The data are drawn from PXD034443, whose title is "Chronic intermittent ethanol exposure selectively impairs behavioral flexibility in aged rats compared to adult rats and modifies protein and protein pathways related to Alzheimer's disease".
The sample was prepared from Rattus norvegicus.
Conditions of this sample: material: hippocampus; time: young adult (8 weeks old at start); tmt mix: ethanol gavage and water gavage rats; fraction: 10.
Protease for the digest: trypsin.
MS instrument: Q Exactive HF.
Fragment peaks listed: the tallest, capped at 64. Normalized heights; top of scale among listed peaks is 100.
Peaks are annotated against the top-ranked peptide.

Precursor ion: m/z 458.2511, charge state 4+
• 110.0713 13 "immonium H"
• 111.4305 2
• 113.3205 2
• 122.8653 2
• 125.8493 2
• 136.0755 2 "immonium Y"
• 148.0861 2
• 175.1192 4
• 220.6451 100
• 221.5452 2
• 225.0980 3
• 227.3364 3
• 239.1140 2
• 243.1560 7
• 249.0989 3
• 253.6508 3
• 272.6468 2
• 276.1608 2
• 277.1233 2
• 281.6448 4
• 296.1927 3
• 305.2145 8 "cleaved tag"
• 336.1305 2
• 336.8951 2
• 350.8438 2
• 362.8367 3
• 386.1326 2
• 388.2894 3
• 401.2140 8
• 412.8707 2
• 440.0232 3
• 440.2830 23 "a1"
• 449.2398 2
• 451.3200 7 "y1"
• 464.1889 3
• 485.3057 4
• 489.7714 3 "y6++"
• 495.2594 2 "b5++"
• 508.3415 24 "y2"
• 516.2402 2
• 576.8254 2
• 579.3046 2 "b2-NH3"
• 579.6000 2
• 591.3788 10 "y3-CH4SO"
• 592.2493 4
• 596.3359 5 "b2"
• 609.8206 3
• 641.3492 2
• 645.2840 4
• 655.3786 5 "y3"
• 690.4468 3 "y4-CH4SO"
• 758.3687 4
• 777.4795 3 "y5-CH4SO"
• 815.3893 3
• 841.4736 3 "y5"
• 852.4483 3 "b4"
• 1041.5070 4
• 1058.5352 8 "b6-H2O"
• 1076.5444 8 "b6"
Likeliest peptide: [+304.2071]-YQQQHSVM[+15.9949]GK[+304.2071]
Confidence in the match: 99%
PTMs: a TMTpro tag on the N-terminus, oxidation on M8 and a TMTpro tag on K10; Chemical formula: C67[13C]14H130N18[15N]4O23S; Precursor mass error: +0.1 ppm; Share of listed intensity explained: 38%; Backbone bonds with an ion: 7 of 9; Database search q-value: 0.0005; Observed mass: 1828.975 Da; Stretches of unproven order: Y1-Q2